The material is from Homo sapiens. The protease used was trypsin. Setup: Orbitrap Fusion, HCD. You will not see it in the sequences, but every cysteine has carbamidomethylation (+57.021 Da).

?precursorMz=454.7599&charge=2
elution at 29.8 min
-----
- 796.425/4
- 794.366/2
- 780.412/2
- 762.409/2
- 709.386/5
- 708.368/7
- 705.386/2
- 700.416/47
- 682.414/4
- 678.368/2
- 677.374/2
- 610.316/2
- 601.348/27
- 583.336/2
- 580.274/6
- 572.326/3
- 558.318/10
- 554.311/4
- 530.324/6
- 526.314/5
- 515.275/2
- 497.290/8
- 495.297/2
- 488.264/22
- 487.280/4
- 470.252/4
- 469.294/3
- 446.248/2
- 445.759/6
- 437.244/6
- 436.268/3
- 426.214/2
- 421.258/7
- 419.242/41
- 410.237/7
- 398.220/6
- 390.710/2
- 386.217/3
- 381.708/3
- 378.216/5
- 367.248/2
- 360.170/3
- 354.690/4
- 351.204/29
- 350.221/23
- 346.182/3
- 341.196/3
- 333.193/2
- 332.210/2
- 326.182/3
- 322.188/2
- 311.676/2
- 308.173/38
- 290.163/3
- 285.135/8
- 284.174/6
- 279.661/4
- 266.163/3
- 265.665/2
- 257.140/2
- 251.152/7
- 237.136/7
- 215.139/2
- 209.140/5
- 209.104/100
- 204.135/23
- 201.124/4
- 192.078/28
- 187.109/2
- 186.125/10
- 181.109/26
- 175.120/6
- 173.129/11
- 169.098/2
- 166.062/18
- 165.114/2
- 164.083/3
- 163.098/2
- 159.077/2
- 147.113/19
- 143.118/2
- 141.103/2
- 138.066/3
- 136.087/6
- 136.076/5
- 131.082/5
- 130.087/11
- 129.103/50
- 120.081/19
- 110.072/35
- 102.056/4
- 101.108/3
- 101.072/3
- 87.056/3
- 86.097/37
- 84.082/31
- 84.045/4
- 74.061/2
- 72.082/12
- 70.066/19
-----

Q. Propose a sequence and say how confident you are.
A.
1. AHVLHFGK (99%)

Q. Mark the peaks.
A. V immonium = 72.082 | K-NH3 immonium = 84.082 | L/I immonium = 86.097 | K immonium = 101.108 | H immonium = 110.072 | F immonium = 120.081 | y1-H2O = 129.103 | y1-NH3 = 130.087 | y1 = 147.113 | a2 = 181.109 | y2-H2O = 186.125 | y2-NH3 = 187.109 | y2 = 204.135 | b2 = 209.104 | int(HV-CO) = 209.140 | int(HV) = 237.136 | int(LH) = 251.152 | int(HF-CO) = 257.140 | b5 2+ = 279.661 | int(HF) = 285.135 | b3-H2O = 290.163 | b3 = 308.173 | y3-H2O = 333.193 | int(HVL) = 350.221 | y3 = 351.204 | b7 2+ = 381.708 | int(LHF) = 398.220 | y7 2+ = 419.242 | b4 = 421.258 | precursor-H2O 2+ = 445.759 | precursor-NH3 2+ = 446.248 | y4-H2O = 470.252 | int(HVLH) = 487.280 | y4 = 488.264 | int(VLHF) = 497.290 | a5 = 530.324 | b5 = 558.318 | y5 = 601.348 | y6 = 700.416 | b6 = 705.386 | b7 = 762.409

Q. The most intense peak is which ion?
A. The ion b2 gives the peak at m/z 209.104; it corresponds to the first 2 residues (AH), charge 1+.

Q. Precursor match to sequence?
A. The theoretical value, m/z 454.7587, yields a relative error of +2.7 ppm.